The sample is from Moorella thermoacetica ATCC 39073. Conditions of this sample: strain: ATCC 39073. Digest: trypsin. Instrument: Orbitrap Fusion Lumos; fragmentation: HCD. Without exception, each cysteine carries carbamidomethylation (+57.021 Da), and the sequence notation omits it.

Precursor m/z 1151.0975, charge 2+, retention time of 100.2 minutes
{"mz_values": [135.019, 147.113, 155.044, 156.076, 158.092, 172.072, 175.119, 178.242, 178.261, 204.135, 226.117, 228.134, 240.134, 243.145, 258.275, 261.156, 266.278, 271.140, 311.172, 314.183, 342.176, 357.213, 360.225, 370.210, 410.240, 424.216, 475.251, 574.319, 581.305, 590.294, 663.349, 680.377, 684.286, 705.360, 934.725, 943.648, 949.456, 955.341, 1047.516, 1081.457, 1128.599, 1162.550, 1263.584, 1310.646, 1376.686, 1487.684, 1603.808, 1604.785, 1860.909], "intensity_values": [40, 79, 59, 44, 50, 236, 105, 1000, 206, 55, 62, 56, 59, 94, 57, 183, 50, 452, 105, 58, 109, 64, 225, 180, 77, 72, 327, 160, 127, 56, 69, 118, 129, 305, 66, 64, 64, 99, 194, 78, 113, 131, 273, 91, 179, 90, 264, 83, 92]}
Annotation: 147.113 (y1 +K), 204.135 (y2 +G), 261.156 (y3 +G), 360.225 (y4 +V), 475.251 (y5 +D), 574.319 (y6 +V), 705.360 (y7 +M), 1047.516 (y10 +NEV), 1162.550 (y11 +D), 1263.584 (y12 +T), 1376.686 (y13 +I), 1603.808 (y15 +VQ), 172.072 (b2 +GN), 271.140 (b3 +V), 370.210 (b4 +V), 1487.684 (y14-NH3), 155.044 (b2-NH3), 424.216 (b5-NH3), 581.305 (b7-H2O), 680.377 (b8-H2O), 243.145 (a3), 228.134 (internal VQ), 357.213 (internal GTVV)
Match: GNVVAGTVVQITDNEVMVDVGGK 0.99
Mods: none | Elemental formula: C97H165N27O35S | Theoretical neutral mass: 2300.1682 Da | Precursor error: +5.3 ppm | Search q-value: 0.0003 | Observed mass: 2300.180 Da | Order taken from the database: G1-N2, A5-V8, V9-Q10, N14-V16